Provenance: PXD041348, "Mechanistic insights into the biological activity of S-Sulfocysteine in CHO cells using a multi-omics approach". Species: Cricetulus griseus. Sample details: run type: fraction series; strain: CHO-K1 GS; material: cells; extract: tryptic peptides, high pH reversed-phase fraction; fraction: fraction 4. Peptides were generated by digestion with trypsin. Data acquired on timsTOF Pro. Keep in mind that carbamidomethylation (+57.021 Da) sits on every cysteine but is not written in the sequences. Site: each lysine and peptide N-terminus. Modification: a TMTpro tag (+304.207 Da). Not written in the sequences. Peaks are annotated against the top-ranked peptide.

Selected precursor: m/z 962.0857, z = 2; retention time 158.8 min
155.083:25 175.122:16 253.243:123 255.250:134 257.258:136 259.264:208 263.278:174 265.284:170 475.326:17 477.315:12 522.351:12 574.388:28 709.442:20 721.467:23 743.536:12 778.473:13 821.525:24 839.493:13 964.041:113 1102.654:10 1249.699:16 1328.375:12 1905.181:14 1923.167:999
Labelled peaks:
y2 522.351
y4 821.525
b2 475.326
b3 574.388
b4 721.467
b5 778.473
b8 1102.654
parent 1923.167
Candidate: AVVFGPNLLWAK (confidence 90%)
PTMs: only the fixed ones
Chemical formula: C81[13C]14H149N17[15N]4O20
Error: -3.7 ppm
Explained intensity: 49%
Bond coverage: 6 of 11
Protein: Rho GTPase-activating protein 1 (Arhgap1, G3GYJ1)
Protein's organism: Cricetulus griseus
Stretches of unproven order: A1-V2, P6-L8, L9-W10, A11-K12